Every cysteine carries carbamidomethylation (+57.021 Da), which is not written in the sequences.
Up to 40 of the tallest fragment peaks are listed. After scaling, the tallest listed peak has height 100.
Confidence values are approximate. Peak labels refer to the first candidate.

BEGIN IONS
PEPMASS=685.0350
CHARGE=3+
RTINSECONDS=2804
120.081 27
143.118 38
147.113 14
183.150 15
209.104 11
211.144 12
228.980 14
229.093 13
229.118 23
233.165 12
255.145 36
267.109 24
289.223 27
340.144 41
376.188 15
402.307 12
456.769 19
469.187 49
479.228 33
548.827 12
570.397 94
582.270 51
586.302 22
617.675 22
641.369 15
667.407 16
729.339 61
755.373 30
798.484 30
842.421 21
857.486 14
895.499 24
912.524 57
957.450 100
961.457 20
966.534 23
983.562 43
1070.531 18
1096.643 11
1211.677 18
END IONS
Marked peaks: 147.113 is y1, 289.223 is y2, 402.307 is y3, 570.397 is y5, 798.484 is y7, 912.524 is y8, 456.769 is y8++, 983.562 is y9, 1096.643 is y10, 548.827 is y10++, 1211.677 is y11, 857.486 is y15++, 617.675 is y16+++, 340.144 is b3, 469.187 is b4, 582.270 is b5, 729.339 is b6, 842.421 is b7, 957.450 is b8, 479.228 is b8++, 1070.531 is b9, 667.407 is y6-NH3, 895.499 is y8-NH3, 966.534 is y9-NH3, 209.104 is internal AH, 229.093 is internal NN, 229.118 is internal ID, 267.109 is internal HE, 376.188 is internal FID, 120.081 is imm F
Suggested sequence: MAHEIFIDLANNNPALK(+14.02)K
P(correct): 75%
Other candidates: MAHEIFIDLANNNPALKK(+14.02) (confidence 10%)

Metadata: The sample: organism: Metallosphaera javensis; material: whole cells; treatment: none (host monoculture). Enzyme: trypsin. Tandem mass spectra were obtained on Orbitrap Exploris 480 by means of HCD fragmentation.